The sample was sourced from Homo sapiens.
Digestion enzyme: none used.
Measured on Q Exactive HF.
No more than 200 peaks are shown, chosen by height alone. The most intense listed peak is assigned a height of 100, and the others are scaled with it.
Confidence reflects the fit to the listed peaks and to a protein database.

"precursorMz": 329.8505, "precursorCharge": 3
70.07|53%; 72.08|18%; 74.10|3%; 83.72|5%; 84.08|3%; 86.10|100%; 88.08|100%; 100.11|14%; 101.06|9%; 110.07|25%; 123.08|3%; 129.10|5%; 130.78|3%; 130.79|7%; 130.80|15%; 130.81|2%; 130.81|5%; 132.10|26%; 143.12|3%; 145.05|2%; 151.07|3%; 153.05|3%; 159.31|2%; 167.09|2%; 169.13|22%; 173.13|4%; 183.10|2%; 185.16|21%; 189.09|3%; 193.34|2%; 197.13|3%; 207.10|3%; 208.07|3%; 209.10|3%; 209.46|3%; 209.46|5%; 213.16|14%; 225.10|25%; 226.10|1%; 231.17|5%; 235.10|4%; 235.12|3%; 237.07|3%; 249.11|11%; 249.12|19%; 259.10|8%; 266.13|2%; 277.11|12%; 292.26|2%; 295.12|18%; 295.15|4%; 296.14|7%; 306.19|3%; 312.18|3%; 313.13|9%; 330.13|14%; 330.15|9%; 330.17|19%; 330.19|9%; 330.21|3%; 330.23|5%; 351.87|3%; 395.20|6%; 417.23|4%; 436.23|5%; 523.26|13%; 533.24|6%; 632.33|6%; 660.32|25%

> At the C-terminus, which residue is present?
Leucine or isoleucine, symbol L/I.

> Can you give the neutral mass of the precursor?
986.530 Da, calculated as (m/z − 1.00728) × 3.

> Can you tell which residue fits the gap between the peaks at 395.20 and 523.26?
The separation is 128.06, consistent with glutamine (Q) at residue mass 128.06.

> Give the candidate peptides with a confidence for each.
SHAVQHPVL, probability 0.99

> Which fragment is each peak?
immonium P at 70.07 | immonium V at 72.08 | immonium L/I at 86.10 | immonium H at 110.07 | y(1)+ at 132.10 | internal PV-CO at 169.13 | internal PV at 197.13 | internal HA at 209.10 | y(2)-H2O+ at 213.16 | b(2)+ at 225.10 | b(2)+ iso1 at 226.10 | y(2)+ at 231.17 | internal HP at 235.12 | internal QH at 266.13 | b(3)+ at 296.14 | b(4)+ at 395.20 | internal HAVQ at 436.23 | b(5)+ at 523.26 | a(6)+ at 632.33 | b(6)+ at 660.32